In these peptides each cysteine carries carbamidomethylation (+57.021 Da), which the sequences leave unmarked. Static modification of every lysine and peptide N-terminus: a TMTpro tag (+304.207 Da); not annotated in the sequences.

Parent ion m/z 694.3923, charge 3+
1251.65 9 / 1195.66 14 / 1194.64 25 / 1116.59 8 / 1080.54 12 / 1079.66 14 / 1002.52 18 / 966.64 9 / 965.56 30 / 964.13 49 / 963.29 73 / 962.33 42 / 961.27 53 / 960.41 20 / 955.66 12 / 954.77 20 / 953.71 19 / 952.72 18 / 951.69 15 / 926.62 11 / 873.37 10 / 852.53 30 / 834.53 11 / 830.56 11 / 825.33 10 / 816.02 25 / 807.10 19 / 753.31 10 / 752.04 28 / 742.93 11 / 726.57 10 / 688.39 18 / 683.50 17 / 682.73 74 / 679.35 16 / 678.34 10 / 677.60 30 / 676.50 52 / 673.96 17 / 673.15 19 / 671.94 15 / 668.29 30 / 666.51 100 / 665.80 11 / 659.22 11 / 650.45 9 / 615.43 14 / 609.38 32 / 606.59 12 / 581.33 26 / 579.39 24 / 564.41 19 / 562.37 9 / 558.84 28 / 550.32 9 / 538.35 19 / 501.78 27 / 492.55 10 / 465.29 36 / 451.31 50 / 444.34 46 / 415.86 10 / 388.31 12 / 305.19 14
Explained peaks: y1 +K = 451.31 | y2 +Q = 579.39 | y4 +HN = 830.56 | y4++ = 415.86 | y5++ +G = 444.34 | y6 +N[+0.9840] = 1002.52 | y6++ = 501.78 | y7 +N = 1116.59 | y7++ = 558.84 | y8++ +I = 615.43 | b3 +TLF = 666.51 | b5 +SV = 852.53 | b6 +I = 965.56 | b7 +N = 1079.66 | b8 +N[+0.9840] = 1194.64 | b9 +G = 1251.65 | b11++ +HN = 752.04 | b12++ +Q = 816.02 | y2-NH3 = 562.37 | b5-H2O = 834.53 | b11-H2O++ = 742.93 | b12-H2O++ = 807.10 | parent-H2O+++ = 688.39 | b6 M+1 = 966.64 | b8 M+1 = 1195.66
Leading candidate: TLFSVINN[+0.9840]GHNQK (98%)
Modified residues: deamidation on N8 | Chemical formula: C80[13C]14H151N21[15N]4O27 | Bonds covered: 8 of 12 | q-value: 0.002 | Species: Homo sapiens

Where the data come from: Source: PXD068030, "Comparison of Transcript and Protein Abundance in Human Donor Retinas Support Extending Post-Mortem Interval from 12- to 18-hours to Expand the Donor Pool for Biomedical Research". Sample from Homo sapiens. The sample: material: retina (macular punch inferior to fovea); mixed in multiplex: post-mortem interval 12 h and 18 h, 7 donors; fraction: high pH fraction 33% acetonitrile. The protein sample was treated with trypsin for digestion. Instrument: Orbitrap Eclipse (fragmentation by CID). MS2 resolution: low (0.5 m/z tolerance).